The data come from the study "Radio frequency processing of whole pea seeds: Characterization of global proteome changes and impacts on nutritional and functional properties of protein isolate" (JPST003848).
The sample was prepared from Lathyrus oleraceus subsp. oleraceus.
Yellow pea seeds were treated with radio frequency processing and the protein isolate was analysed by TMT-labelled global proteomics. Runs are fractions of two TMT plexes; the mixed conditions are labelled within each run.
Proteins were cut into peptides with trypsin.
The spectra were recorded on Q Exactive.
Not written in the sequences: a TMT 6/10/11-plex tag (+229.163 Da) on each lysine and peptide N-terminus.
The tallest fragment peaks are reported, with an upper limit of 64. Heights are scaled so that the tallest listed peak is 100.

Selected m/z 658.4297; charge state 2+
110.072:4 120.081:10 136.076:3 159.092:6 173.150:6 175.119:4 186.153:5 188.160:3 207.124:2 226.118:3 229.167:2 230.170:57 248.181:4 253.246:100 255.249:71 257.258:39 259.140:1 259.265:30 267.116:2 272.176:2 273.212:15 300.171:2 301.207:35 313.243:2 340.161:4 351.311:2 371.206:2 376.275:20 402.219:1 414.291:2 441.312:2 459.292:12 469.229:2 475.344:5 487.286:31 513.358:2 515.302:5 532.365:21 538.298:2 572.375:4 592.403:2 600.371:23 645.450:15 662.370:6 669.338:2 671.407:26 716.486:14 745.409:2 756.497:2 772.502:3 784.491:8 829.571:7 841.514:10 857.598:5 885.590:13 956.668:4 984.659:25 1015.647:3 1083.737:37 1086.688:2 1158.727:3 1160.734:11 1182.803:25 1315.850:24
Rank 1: AWLALGVK (prob. 0.99)
Mass error: +1.4 ppm
Intensity explained: 43%
From protein: ERBB-3 BINDING PROTEIN 1 (KIW84_056729, A0A9D4X406)
Taxon: Pisum sativum
Precursor neutral mass: 1314.845 Da
Order taken from the database: none
Marked peaks:
- 230.170: cleaved tag
- 301.207: b1
- 487.286: b2
- 671.407: b4
- 1315.850: precursor
- 600.371: b3
- 532.365: y3
- 376.275: y1
- 273.212: a1
- 645.450: y4
- 716.486: y5
- 459.292: a2
- 841.514: b6
- 784.491: b5
- 829.571: y6
- 159.092: immonium W
- 475.344: y2
- 572.375: a3
- 1015.647: y7
- 371.206: int(WLA)
- 756.497: a5